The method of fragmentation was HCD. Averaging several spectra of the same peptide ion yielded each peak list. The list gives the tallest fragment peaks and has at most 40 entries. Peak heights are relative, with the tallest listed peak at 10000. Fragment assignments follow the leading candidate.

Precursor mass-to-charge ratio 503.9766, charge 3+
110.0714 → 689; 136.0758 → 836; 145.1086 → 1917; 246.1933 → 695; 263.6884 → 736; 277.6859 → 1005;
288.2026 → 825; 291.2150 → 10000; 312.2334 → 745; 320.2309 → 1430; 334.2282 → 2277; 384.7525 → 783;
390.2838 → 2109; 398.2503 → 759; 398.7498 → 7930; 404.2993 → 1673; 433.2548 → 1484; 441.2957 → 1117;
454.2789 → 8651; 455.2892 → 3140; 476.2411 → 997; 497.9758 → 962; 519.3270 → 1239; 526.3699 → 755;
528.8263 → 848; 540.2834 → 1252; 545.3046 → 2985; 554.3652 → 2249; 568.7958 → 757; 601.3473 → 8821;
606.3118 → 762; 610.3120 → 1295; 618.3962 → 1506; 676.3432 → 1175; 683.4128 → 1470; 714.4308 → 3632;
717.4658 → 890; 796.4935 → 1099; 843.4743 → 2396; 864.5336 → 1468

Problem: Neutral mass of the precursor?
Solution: From (m/z − 1.00728) × 3 we get 1508.908 Da.

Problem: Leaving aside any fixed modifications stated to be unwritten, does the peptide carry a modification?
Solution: Yes. Modification(s): an iTRAQ 4-plex tag on the N-terminus, an iTRAQ 4-plex tag on K1 and an iTRAQ 4-plex tag on K8.

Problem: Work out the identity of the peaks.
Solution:
| m/z | ion |
|---|---|
| 291.2150 | y1 |
| 454.2789 | y2 |
| 601.3473 | y3 |
| 714.4308 | y4 |
| 843.4743 | y5 |
| 554.3652 | b2 |
| 277.6859 | b2(2+) |
| 334.2282 | b3(2+) |
| 796.4935 | b4 |
| 398.7498 | b4(2+) |
| 455.2892 | b5(2+) |
| 528.8263 | b6(2+) |
| 526.3699 | a2 |
| 497.9758 | p-18(3+) |
| 110.0714 | Imm-H |
| 136.0758 | Imm-Y |
| 145.1086 | tag ion |

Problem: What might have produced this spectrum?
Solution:
#1 [iTRAQ4plex]-K[iTRAQ4plex]HLEIFYK[iTRAQ4plex], 0.99

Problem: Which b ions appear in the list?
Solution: b2, b3, b4, b5 and b6.